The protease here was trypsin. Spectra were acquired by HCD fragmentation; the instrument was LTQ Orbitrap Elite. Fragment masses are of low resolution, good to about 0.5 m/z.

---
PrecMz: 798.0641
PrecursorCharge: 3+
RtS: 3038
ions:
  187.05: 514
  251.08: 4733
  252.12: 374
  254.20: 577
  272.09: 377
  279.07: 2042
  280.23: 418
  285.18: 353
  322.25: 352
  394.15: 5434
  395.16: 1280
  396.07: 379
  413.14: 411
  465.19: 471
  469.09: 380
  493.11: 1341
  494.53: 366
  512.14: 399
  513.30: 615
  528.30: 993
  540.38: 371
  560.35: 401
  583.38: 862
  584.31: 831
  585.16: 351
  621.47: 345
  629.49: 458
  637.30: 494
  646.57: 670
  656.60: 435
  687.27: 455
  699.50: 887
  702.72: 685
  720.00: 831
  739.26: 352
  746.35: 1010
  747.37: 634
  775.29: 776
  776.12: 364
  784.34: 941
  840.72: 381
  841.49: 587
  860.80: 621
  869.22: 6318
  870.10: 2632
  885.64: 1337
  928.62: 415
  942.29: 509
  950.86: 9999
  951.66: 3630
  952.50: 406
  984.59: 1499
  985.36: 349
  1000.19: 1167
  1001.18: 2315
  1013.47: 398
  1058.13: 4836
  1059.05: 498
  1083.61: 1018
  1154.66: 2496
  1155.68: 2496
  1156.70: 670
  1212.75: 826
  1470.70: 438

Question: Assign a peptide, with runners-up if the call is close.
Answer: DYDVYGLQFHPESVLTPNGIK
P(correct): 99%

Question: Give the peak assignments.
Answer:
528.30 y5+
629.49 y6+
841.49 y8+
928.62 y9+
1154.66 y11+
646.57 y12++
720.00 y13++
784.34 y14++
840.72 y15++
869.22 y16++
950.86 y17++
1000.19 y18++
279.07 b2+
394.15 b3+
493.11 b4+
637.30 y12-H2O++
699.50 y19-H2O+++
1083.61 b9-H2O+
251.08 a2+
395.16 b3+ M+1

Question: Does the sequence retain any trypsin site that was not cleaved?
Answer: The peptide contains none.

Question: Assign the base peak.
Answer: m/z 950.86 is identified as y17++, representing the last 17 residues (YGLQFHPESVLTPNGIK), charge 2+.

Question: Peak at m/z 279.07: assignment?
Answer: m/z 279.07 represents b2+, namely the first 2 residues (DY), charge 1+.